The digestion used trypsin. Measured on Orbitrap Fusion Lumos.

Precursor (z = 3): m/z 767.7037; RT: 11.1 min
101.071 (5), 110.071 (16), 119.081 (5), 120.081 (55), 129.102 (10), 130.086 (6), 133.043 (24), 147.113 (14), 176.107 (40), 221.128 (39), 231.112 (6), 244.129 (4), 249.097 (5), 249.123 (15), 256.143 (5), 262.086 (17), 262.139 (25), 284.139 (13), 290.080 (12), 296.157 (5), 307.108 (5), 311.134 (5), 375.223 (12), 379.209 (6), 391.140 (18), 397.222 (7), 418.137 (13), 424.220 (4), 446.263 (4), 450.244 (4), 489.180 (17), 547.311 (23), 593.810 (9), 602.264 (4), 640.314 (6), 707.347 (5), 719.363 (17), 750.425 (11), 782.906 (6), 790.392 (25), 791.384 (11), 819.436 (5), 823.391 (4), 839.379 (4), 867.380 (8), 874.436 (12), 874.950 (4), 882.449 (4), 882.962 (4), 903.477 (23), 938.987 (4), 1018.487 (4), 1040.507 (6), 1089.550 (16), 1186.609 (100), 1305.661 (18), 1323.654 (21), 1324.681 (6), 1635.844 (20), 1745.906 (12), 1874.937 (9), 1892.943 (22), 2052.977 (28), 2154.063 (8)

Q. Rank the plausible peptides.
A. FTC[Carbamidomethyl]EQALQHPWIAGDTALDK
Probability correct: 99%

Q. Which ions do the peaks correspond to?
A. 1186.609 (y11), 120.081 (imm. F), 221.128 (a2), 2052.977 (y18), 262.139 (y2), 790.392 (y8), 133.043 (imm. C(cam)), 547.311 (y5), 903.477 (y9), 1892.943 (y17), 1323.654 (y12), 1635.844 (y15), 391.140 (b3-H2O), 1305.661 (y12-H2O), 262.086 (int. TC[Carbamidomethyl]), 719.363 (y7), 110.071 (imm. H), 1089.550 (y10), 249.123 (b2), 147.113 (y1), 418.137 (int. C[Carbamidomethyl]EQ), 284.139 (int. PW), 375.223 (y3), 1745.906 (y16-H2O), 290.080 (int. C[Carbamidomethyl]E), 129.102 (y1-H2O), 1874.937 (y17-H2O), 593.810 (y11++), 397.222 (int. PWI), 130.086 (y1-NH3), 379.209 (int. LQH), 782.906 (y14++), 231.112 (b2-H2O), 256.143 (int. PW-CO), 101.071 (imm. Q), 882.449 (y16++), 450.244 (int. ALQH), 244.129 (y2-H2O), 446.263 (y4), 1018.487 (y18-NH3++)